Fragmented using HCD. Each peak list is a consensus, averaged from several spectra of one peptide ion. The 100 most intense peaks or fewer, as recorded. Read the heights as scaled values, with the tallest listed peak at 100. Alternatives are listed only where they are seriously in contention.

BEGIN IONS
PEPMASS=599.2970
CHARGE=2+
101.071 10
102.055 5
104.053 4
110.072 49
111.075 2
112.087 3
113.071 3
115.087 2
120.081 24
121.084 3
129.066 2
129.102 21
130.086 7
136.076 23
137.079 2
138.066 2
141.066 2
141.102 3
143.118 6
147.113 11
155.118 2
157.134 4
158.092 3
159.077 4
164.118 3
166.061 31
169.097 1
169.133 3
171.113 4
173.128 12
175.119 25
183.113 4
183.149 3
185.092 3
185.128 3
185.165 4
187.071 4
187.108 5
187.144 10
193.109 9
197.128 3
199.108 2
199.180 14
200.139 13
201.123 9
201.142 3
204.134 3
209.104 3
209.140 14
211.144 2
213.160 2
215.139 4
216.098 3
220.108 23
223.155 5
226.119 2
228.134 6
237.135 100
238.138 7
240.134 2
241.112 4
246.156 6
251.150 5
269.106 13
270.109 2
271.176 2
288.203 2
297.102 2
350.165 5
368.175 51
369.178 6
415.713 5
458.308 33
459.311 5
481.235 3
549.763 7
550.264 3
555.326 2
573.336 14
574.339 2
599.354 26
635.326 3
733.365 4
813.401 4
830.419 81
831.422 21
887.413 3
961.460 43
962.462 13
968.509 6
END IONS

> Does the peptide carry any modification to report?
Yes - carbamidomethylation on C5 and deamidation on N6.

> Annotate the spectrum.
237.135 is b(2) | 830.419 is y(7) | 368.175 is b(3) | 110.072 is immonium H | 961.460 is y(8) | 458.308 is y(4) | 175.119 is y(1) | 831.422 is y(7) M+1 | 573.336 is y(5) | 209.140 is a(2) | 962.462 is y(8) M+1 | 269.106 is int(HM) | 238.138 is b(2) M+1 | 549.763 is y(9)(2+) | 369.178 is b(3) M+1 | 143.118 is int(GI-CO) | 350.165 is b(3)-H2O | 415.713 is y(7)(2+) | 459.311 is y(4) M+1 | 733.365 is y(6) | 104.053 is immonium M | 171.113 is int(GI) | 241.112 is int(HM-CO) | 158.092 is y(1)-NH3 | 481.235 is y(8)(2+) | 550.264 is y(9)(2+) M+1 | 112.087 is immonium R-NH3 | 574.339 is y(5) M+1 | 111.075 is immonium H M+1 | 271.176 is y(2)-NH3 | 288.203 is y(2) | 270.109 is int(HM) M+1

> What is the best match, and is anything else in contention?
VHMPC[Carbamidomethyl]N[Deamidated]GILR
Confidence: confident